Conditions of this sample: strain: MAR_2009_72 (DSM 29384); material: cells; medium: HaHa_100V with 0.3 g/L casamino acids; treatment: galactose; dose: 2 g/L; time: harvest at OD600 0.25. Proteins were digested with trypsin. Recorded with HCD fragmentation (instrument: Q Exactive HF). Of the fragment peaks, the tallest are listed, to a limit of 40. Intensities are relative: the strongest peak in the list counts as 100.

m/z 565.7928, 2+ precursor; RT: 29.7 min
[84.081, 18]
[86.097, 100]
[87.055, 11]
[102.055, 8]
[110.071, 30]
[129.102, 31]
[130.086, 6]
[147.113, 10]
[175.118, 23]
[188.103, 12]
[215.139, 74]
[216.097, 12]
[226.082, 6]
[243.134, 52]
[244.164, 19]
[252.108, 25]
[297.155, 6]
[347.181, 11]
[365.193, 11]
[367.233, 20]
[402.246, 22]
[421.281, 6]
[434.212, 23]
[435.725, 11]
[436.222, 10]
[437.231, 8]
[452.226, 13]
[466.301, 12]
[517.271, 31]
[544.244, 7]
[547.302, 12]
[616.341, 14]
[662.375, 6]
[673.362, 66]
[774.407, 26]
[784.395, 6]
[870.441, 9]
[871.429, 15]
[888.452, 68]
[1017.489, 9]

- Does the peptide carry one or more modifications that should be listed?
  No, nothing to report.

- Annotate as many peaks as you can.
  175.118 is y(1); 402.246 is y(3); 517.271 is y(4); 616.341 is y(5); 673.362 is y(6); 774.407 is y(7); 888.452 is y(8); 1017.489 is y(9); 243.134 is b(2); 870.441 is y(8)-H2O; 871.429 is y(8)-NH3; 435.725 is y(8)-H2O++; 215.139 is a(2); 188.103 is NT-CO internal; 216.097 is NT internal; 86.097 is Imm-L/I; 87.055 is Imm-N; 102.055 is Imm-E

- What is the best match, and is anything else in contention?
  LENTGVDNLR (high)